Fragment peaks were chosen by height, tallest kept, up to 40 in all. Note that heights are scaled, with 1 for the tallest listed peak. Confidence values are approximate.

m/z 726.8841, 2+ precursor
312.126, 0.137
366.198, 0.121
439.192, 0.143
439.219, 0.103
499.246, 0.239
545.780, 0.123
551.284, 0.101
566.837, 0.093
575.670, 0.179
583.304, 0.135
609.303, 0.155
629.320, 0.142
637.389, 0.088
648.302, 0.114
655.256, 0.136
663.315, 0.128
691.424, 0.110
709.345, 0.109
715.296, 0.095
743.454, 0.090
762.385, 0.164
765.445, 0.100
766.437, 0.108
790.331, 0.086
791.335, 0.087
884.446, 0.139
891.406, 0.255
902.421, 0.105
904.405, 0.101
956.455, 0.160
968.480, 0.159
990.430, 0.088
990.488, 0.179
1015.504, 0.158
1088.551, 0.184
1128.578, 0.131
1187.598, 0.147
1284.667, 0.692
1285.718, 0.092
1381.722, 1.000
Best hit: APPVVVEIENTER
Match confidence: 0.90
Molecular formula: C63H105N17O22; Calculated mass: 1451.7620 Da; Explained intensity: 31%; Protein's organism: Mus musculus; Precursor neutral mass: 1451.754 Da; Residues the ladder does not order: P3-V4, V5-I8, E9-R13
Peak labels: 648.302: y5 | 1088.551: y9 | 1284.667: y11 | 1381.722: y12 | 637.389: int. PVVVEI

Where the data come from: The analysed material came from Mus musculus. The study maps the interaction partners of the meiotic protein TESMIN in mouse testicular germ cells. Transgenic mice expressing TESMIN fused to BioID2 or TurboID, on Tesmin knockout or heterozygous backgrounds, were compared with wild type. Anti-FLAG immunoprecipitation and streptavidin pull-down of biotinylated proteins were followed by mass spectrometry; biotin was supplied in culture medium or by injection. Enzyme used for proteolysis: trypsin. Spectra were acquired on timsTOF Pro.